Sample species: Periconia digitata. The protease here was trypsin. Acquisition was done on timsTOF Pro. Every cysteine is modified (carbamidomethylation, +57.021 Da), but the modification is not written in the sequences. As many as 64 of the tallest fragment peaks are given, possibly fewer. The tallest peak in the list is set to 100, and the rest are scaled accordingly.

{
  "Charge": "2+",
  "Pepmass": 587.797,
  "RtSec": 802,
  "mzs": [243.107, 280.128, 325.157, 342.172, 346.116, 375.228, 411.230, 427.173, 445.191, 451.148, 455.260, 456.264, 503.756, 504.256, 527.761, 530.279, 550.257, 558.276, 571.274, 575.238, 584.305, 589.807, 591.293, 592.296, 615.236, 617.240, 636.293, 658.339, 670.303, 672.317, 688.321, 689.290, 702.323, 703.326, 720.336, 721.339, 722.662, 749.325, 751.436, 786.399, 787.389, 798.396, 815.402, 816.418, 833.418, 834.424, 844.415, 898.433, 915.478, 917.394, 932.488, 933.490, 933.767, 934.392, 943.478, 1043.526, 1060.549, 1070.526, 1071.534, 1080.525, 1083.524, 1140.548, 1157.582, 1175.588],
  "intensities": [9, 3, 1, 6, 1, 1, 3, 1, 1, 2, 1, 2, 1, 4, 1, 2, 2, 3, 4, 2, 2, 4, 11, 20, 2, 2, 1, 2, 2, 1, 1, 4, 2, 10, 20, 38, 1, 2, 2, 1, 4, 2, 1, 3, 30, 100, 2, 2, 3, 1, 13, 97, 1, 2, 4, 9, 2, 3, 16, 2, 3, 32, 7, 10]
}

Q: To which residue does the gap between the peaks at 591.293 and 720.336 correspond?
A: Gap 129.043: glutamate (E), residue mass 129.043.

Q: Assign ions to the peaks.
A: 243.107 is b2 | 342.172 is b3 | 375.228 is y3 | 445.191 is int. ESEV | 455.260 is b4 | 504.256 is y4 | 584.305 is b5 | 591.293 is y5 | 702.323 is y6-H2O | 720.336 is y6 | 815.402 is y7-H2O | 833.418 is y7 | 915.478 is y8-NH3 | 932.488 is y8 | 1043.526 is y9-NH3 | 1060.549 is y9

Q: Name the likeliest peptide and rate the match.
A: NQVLESEVEK, probability 0.99

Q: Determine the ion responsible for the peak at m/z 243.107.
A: Peak at m/z 243.107, assigned b2: the first 2 residues (NQ), charge 1+.

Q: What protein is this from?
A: Tropomyosin (PDIGIT_LOCUS14794, A0A9W4USX4), residues 50 to 59.

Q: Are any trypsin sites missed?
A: None present.